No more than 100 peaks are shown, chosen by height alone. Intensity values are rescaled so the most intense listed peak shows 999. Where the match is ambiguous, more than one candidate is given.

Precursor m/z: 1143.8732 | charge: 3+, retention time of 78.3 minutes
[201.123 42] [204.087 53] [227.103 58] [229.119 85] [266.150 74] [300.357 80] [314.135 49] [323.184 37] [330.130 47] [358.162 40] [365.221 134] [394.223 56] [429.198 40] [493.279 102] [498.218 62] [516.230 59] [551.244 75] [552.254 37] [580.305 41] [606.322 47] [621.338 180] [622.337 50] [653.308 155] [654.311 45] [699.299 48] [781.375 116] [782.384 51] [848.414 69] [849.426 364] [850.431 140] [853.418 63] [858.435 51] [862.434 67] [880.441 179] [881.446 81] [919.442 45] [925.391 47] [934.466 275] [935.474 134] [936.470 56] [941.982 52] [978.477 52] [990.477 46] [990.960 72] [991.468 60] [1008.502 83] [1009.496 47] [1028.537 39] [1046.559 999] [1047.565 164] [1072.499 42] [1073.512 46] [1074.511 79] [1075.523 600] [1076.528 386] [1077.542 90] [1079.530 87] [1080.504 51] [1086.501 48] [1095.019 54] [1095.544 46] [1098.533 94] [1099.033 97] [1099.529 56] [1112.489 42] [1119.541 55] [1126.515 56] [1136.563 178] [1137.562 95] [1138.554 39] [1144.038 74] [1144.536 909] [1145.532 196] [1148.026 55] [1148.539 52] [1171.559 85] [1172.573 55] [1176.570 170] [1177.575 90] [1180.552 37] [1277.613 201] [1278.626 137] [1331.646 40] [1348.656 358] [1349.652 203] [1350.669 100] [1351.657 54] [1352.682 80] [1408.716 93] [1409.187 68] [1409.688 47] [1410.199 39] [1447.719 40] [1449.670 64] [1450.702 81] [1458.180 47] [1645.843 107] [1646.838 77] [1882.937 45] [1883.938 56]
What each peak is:
201.12,a2
227.10,PE internal
229.12,b2
266.15,PPA internal
314.14,PTD internal
323.18,y3
330.13,EEA internal
358.16,b3
365.22,PPAV internal
394.22,y4
429.20,b4
493.28,PPAVQ internal
498.22,b5-18
516.23,b5
621.34,PPAVQQ internal
622.34,PPAVQQ internal isotope
653.31,y7
654.31,y7 isotope
781.38,b8
782.38,b8 isotope
849.43,y9
850.43,y9 isotope
862.43,b9-18
880.44,b9
881.45,b9 isotope
941.98,y20-98(2+)
978.48,y10
990.48,b10-18
990.96,y20(2+)
991.47,y20(2+) isotope
1008.50,b10
1075.52,y11
1076.53,y11 isotope
1098.53,y23-98(2+)
1099.03,y23-98(2+) isotope
1099.53,y23-98(2+) 2nd isotope
1119.54,b11-17
1136.56,b11
1137.56,b11 isotope
1176.57,y12
1177.58,y12 isotope
1277.61,y13
1278.63,y13 isotope
1331.65,y14-17
1348.66,y14
1349.65,y14 isotope
1408.72,y29-98(2+)
1447.72,y15
1449.67,b14
1645.84,y17
1646.84,y17 isotope
1882.94,y20-98
1883.94,y20-98 isotope
Likeliest peptide: VEEASPPAVQQPTDPAS[Phospho]PTVATTPEPVGSDAGDK[Label:2H(4)], probability 0.99
Modifications: phosphorylation on S17 and a SILAC label on K34
Formula: C142H222[2H]4N37O59P
Monoisotopic mass: 3428.5810 Da
Error: +4.9 ppm
Intensity explained: 54%
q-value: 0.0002
Protein: DNA (cytosine-5)-methyltransferase 3A (DNMT3A, Q9Y6K1)
Residues: 239-272
Measured neutral mass: 3428.598 Da
Residues whose order the peaks leave open: V1-E2, P6-A8, P12-D14, P15-S17, P18-T19, P26-V27, G28-D30, G32-K34

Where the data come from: This one is from Homo sapiens. The enzyme used for digestion was trypsin. Precursors were fragmented using HCD; instrument: Q Exactive HF-X.